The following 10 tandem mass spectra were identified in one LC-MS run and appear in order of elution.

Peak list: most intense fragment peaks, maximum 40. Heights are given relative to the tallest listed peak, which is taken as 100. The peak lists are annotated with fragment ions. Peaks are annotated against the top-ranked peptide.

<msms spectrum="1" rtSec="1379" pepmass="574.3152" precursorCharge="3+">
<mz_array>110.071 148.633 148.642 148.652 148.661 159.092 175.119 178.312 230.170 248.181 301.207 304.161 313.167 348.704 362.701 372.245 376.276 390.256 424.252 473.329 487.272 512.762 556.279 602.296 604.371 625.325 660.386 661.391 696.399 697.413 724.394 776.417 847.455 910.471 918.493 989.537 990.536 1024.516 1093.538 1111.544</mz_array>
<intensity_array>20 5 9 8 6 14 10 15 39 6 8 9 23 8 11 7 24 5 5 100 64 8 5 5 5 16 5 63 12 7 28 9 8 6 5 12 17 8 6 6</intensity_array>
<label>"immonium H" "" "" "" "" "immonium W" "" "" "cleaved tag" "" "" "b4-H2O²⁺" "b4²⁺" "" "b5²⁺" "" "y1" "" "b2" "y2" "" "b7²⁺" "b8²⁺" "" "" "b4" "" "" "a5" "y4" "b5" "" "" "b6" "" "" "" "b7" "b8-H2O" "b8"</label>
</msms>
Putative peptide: (tmt)-GHSNVWNSHPK(tmt), 99%
PTMs: a TMT 6/10/11-plex tag on the N-terminus and a TMT 6/10/11-plex tag on K11

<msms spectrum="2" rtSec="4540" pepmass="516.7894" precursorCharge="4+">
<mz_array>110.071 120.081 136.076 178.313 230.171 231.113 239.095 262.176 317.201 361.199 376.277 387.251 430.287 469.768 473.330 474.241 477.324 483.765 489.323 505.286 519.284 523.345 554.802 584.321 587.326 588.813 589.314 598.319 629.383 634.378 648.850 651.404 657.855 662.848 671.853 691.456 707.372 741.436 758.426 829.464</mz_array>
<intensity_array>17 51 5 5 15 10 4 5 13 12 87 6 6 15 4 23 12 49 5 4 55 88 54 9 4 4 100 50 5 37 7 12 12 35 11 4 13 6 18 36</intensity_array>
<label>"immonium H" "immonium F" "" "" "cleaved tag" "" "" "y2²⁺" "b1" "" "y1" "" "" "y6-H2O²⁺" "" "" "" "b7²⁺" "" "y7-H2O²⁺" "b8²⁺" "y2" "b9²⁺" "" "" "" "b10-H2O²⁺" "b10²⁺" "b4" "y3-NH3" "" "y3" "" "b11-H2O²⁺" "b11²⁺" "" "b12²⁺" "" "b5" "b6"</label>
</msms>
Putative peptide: (tmt)-SQALEAHAASFAQFK(tmt), 99%
PTMs: a TMT 6/10/11-plex tag on the N-terminus and a TMT 6/10/11-plex tag on K15

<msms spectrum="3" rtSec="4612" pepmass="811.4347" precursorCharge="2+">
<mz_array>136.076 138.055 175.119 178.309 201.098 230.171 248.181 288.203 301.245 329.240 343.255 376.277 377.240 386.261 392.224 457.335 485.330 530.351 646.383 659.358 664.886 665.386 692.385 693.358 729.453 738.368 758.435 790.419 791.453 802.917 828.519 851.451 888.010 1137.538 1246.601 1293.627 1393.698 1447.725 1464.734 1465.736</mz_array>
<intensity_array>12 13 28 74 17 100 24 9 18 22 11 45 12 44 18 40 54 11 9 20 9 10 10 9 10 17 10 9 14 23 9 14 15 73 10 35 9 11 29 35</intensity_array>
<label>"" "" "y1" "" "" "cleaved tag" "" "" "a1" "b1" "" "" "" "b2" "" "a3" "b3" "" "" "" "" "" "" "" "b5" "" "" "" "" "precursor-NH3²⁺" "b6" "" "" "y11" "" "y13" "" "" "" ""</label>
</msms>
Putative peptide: (tmt)-VGVPFVMGTTGGDR, 90%
PTMs: a TMT 6/10/11-plex tag on the N-terminus

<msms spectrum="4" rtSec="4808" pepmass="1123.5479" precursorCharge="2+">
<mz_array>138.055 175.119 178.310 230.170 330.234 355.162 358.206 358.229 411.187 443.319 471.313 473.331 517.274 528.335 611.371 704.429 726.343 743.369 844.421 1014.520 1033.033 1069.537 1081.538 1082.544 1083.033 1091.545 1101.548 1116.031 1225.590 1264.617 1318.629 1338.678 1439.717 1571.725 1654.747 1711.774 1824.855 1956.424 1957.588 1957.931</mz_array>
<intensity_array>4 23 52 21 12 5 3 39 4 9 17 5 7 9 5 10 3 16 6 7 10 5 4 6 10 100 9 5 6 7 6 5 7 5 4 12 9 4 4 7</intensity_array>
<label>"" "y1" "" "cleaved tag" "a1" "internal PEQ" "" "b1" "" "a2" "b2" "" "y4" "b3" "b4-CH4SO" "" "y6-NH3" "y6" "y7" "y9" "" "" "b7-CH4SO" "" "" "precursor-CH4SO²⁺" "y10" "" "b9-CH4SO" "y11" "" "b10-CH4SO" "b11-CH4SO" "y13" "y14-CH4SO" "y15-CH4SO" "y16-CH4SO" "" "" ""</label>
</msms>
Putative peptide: (tmt)-QIGM(ox)FC(cam)YSGLTPEQVDR, 99%
PTMs: a TMT 6/10/11-plex tag on the N-terminus, oxidation on M4 and carbamidomethylation on C6

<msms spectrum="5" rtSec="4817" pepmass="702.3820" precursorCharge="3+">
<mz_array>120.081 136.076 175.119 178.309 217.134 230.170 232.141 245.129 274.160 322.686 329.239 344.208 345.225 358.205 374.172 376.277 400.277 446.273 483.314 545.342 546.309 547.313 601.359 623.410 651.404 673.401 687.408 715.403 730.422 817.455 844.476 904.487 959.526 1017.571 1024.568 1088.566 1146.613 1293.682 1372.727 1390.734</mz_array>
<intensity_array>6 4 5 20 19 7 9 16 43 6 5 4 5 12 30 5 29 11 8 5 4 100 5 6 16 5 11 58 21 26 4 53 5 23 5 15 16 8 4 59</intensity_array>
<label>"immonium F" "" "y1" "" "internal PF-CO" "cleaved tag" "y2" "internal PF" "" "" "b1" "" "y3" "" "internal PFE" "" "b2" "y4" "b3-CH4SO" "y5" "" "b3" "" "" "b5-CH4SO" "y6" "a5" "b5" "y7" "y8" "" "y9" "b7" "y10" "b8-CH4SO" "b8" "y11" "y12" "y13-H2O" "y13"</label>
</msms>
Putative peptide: (tmt)-VAM(ox)PAPFEISSGQVTIGR, 99%
PTMs: a TMT 6/10/11-plex tag on the N-terminus and oxidation on M3

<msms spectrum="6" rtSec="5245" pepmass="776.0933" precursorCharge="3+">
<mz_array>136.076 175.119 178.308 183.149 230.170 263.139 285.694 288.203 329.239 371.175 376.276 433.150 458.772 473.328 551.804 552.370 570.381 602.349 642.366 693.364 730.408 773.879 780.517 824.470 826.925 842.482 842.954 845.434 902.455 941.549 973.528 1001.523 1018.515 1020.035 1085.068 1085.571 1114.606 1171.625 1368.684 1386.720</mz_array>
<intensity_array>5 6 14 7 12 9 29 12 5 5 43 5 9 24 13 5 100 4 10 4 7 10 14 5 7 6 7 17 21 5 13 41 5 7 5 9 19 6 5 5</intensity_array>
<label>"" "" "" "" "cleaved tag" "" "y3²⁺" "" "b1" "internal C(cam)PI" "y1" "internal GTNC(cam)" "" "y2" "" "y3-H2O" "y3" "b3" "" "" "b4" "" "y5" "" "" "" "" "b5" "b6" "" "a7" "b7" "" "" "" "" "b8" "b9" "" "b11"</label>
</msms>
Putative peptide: (tmt)-VSWQDGVLGTNC(cam)PIPPK(tmt), 99%
PTMs: a TMT 6/10/11-plex tag on the N-terminus, carbamidomethylation on C12 and a TMT 6/10/11-plex tag on K17

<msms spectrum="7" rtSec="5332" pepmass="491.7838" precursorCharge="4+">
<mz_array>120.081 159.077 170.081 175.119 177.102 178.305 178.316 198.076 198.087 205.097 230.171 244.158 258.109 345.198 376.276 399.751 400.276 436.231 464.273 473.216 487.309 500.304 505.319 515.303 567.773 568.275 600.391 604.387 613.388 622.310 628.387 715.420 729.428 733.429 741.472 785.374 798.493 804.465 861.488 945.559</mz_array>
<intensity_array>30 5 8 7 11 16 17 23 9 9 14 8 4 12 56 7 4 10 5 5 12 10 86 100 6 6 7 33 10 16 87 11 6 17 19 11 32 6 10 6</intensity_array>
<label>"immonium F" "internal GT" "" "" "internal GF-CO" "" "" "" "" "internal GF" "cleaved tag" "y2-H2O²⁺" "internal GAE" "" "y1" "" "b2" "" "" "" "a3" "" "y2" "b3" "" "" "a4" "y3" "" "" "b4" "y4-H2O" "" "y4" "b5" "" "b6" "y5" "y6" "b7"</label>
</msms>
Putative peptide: (tmt)-AVDIIGFGTGAEVEK(tmt), 99%
PTMs: a TMT 6/10/11-plex tag on the N-terminus and a TMT 6/10/11-plex tag on K15

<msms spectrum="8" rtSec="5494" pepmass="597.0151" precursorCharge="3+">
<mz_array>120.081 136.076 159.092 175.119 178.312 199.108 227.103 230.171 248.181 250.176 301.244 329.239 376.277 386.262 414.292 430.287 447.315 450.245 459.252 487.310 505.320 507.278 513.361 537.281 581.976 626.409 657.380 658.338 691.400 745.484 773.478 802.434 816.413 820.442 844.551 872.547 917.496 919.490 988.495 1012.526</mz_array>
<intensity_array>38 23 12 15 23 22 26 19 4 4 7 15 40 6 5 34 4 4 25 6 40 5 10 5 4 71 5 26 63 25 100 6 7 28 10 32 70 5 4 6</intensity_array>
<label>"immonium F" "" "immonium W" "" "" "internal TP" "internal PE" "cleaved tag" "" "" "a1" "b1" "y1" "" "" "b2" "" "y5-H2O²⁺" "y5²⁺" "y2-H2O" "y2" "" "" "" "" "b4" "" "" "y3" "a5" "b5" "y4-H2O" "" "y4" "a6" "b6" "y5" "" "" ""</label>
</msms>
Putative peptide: (tmt)-VTPVFVPEWEK(tmt), 99%
PTMs: a TMT 6/10/11-plex tag on the N-terminus and a TMT 6/10/11-plex tag on K11

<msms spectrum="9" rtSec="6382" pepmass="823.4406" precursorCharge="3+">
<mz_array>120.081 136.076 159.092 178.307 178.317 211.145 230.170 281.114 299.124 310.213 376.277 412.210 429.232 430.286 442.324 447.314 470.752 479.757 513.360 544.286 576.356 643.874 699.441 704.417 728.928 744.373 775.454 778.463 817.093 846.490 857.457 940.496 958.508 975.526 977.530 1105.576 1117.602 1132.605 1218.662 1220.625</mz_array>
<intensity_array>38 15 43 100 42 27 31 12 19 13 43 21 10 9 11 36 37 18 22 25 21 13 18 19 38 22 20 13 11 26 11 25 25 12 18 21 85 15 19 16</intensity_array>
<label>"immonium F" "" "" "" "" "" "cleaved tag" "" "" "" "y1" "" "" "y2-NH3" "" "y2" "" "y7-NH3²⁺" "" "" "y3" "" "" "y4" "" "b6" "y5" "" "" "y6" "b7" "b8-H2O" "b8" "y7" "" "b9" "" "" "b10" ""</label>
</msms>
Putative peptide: (tmt)-SSGPADLTFLFQEAAQEAK(tmt), 99%
PTMs: a TMT 6/10/11-plex tag on the N-terminus and a TMT 6/10/11-plex tag on K19

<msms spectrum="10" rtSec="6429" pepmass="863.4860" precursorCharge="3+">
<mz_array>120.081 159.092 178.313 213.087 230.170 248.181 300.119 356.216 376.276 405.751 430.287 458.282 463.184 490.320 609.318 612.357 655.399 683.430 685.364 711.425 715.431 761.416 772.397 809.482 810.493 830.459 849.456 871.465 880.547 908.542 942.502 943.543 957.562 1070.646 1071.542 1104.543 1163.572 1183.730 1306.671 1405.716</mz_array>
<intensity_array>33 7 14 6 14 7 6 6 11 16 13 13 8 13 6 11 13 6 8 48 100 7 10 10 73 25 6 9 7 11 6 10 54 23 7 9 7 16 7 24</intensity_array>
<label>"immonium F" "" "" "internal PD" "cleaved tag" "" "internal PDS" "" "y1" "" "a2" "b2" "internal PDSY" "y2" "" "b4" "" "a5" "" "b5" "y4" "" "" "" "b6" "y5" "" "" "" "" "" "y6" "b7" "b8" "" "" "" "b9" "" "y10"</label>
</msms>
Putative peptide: (tmt)-DLPGVVFILPDSYIDPQNK(tmt), 99%
PTMs: a TMT 6/10/11-plex tag on the N-terminus and a TMT 6/10/11-plex tag on K19

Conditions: The origin of the sample is Arabidopsis thaliana. Experimental condition: strain: Col-4; material: seedlings; genotype: wild type; medium: half-strength Murashige and Skoog, 1% sucrose, agar; fraction: 5. Peptides were generated by digestion with trypsin. The mass spectrometer used was Orbitrap Fusion Lumos, with HCD as the fragmentation method.